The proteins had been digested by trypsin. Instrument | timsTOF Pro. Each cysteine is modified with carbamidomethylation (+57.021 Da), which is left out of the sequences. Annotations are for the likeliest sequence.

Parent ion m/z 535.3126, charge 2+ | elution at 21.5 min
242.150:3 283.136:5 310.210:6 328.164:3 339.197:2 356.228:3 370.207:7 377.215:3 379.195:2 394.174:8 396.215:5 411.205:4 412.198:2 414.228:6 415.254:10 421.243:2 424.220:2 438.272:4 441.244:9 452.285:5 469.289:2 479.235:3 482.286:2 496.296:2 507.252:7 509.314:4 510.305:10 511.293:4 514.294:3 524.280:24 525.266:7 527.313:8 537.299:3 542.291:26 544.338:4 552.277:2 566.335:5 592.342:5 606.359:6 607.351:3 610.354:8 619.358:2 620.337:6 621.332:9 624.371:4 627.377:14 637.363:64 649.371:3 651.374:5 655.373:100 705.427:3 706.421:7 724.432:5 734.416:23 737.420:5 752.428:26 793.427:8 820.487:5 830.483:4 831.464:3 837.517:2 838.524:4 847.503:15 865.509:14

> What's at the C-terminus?
Serine [S].

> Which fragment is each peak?
242.150 b2; 310.210 int PIV; 370.207 b3; 415.254 y4; 424.220 b4-NH3; 441.244 b4; 514.294 a5; 524.280 b5-H2O; 525.266 b5-NH3; 542.291 b5; 627.377 a6; 637.363 b6-H2O; 655.373 b6; 724.432 a7; 734.416 b7-H2O; 752.428 b7; 837.517 a8; 847.503 b8-H2O; 865.509 b8

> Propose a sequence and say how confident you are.
LQQATLPIVS
Chance of being right: 95%

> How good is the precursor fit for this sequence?
The theoretical value, m/z 535.3162, yields a relative error of -6.8 ppm.